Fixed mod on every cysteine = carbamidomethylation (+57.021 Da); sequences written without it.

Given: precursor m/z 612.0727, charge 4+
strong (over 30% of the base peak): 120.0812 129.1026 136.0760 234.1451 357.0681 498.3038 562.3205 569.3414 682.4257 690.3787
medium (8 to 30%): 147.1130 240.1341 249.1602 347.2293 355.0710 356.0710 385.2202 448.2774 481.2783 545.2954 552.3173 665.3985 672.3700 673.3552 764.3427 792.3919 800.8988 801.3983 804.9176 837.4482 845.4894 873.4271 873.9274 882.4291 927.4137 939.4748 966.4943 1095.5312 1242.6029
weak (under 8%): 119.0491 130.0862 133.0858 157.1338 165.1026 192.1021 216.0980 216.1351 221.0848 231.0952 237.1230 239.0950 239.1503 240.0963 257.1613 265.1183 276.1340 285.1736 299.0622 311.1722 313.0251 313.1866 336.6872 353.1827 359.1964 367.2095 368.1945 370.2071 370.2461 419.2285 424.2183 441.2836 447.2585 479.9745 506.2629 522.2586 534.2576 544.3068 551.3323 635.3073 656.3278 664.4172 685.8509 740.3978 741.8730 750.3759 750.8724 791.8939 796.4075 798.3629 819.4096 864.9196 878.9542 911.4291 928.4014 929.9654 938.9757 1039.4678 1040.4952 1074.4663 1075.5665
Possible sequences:
* KQQLALYTEKFEEFQNTLSK	0.99
Elemental formula: C111H173N27O35
Monoisotopic mass: 2444.2587 Da
Error: +1.2 ppm
Explained intensity: 81%
Backbone bonds with an ion: 18 of 19
Source protein: Alpha-taxilin (TXLNA, P40222)
Precursor neutral mass: 2444.262 Da
Order taken from the database: K1-Q2
Labelled peaks:
* 569.3414 = b5
* 682.4257 = b6
* 562.3205 = y5
* 136.0760 = imm(Y)
* 120.0812 = imm(F)
* 690.3787 = y6
* 498.3038 = b4
* 129.1026 = y1-H2O
* 234.1451 = y2
* 801.3983 = y13++ iso1
* 673.3552 = y6-NH3
* 800.8988 = y13++
* 448.2774 = y4
* 882.4291 = y14++
* 837.4482 = y7
* 804.9176 = b13++
* 385.2202 = b3
* 845.4894 = b7
* 552.3173 = b5-NH3
* 347.2293 = y3
* 873.9274 = y14-H2O++ iso1
* 1242.6029 = y10
* 873.4271 = y14-H2O++
* 672.3700 = y6-H2O
* 545.2954 = y5-NH3
* 240.1341 = b2-NH3
* 792.3919 = y13-NH3++
* 665.3985 = b6-NH3
* 939.4748 = y15++ iso1
* 481.2783 = b4-NH3
* 147.1130 = y1
* 966.4943 = y8
* 1095.5312 = y9
* 276.1340 = int. FQ
* 534.2576 = int. EKFE
* 938.9757 = y15++
* 216.1351 = y2-H2O
* 929.9654 = y15-H2O++
* 750.8724 = y12++ iso1
* 130.0862 = y1-NH3
* 419.2285 = y7++
* 237.1230 = int. YT-CO
* 285.1736 = b5++
* 265.1183 = int. YT
* 740.3978 = b12++
* 544.3068 = y5-H2O
* 506.2629 = int. TEKF
* 750.3759 = y12++
* 313.1866 = int. QLA
* 336.6872 = y6-H2O++
* 685.8509 = y11++
* 791.8939 = y13-H2O++
* 257.1613 = b2
* 368.1945 = b3-NH3
* 664.4172 = b6-H2O
* 796.4075 = b13-NH3++
* 551.3323 = b5-H2O
* 370.2071 = int. QQL
* 216.0980 = int. NT
* 239.1503 = b2-H2O
* 522.2586 = int. YTEK
* 367.2095 = b3-H2O

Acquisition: Taxonomy: Homo sapiens. Fragmentation method: HCD.